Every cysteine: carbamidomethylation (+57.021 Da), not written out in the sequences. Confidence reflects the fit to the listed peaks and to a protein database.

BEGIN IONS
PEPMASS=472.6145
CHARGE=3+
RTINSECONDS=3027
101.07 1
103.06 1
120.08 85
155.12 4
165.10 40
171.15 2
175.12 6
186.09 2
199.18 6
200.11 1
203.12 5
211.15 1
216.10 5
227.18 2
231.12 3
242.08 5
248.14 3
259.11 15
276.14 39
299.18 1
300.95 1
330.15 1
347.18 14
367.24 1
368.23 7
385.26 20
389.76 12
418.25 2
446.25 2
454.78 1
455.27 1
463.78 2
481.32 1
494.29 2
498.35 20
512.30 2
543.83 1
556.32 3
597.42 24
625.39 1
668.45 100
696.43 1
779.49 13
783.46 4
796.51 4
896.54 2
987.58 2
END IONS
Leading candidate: no confident match
Measured neutral mass: 1414.822 Da

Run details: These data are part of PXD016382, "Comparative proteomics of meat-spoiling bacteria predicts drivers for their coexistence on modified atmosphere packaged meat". Recorded for this sample: material: bacterial cells; medium: meat simulation medium; time: exponential growth phase. Cleavage enzyme: trypsin. Fragment spectra were generated by HCD and measured on Q Exactive HF-X.